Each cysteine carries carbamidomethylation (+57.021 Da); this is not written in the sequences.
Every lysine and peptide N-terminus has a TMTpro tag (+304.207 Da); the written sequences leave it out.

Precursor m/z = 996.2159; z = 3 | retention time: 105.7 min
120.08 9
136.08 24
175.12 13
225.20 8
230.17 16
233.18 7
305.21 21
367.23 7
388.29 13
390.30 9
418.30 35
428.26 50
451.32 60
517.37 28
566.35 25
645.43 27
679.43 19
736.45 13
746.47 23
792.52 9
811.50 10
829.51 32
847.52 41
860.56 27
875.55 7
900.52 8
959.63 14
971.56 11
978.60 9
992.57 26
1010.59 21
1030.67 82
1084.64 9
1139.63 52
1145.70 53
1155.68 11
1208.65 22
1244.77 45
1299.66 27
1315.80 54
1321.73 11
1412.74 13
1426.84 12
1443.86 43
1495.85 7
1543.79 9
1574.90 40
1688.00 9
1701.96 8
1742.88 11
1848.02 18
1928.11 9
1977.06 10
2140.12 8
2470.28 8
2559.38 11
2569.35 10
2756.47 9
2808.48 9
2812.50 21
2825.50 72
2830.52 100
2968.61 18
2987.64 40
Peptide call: LVQTTYECLMQAVDAVKPGVR - 99%
PTMs: only the fixed ones
Formula: C119[13C]14H222N30[15N]4O38S2
Precursor mass error: -0.6 ppm
Share of listed intensity explained: 61%
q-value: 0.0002
Observed mass: 2985.626 Da
Order not shown by the fragments: P18-V20
Fragment assignments:
- 1030.67: y7+
- 1315.80: y10+
- 1145.70: y8+
- 1139.63: b7+
- 428.26: y4+
- 1244.77: y9+
- 1443.86: y11+
- 847.52: b5+
- 1574.90: y12+
- 418.30: b1+
- 829.51: b5-H2O+
- 517.37: b2+
- 1299.66: b8+
- 860.56: y5+
- 645.43: b3+
- 992.57: b6-H2O+
- 136.08: imm(Y)
- 746.47: b4+
- 1010.59: b6+
- 305.21: cleaved tag
- 1848.02: y14+
- 959.63: y6+
- 175.12: y1+
- 1412.74: b9+
- 1426.84: y11-NH3+
- 1742.88: b12+
- 2559.38: b17+
- 2569.35: y20+
- 1977.06: y15+
- 1543.79: b10+
- 390.30: a1+
- 1688.00: y13+
- 2140.12: y16+
- 2470.28: y19+

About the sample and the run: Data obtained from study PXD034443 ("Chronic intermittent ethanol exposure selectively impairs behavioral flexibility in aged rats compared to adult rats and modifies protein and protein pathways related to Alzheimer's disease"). The sample was taken from Rattus norvegicus. The sample: material: hippocampus; time: young adult (8 weeks old at start); tmt mix: ethanol gavage and water gavage rats; fraction: 1. The proteins underwent trypsin digestion. Recorded on Q Exactive HF.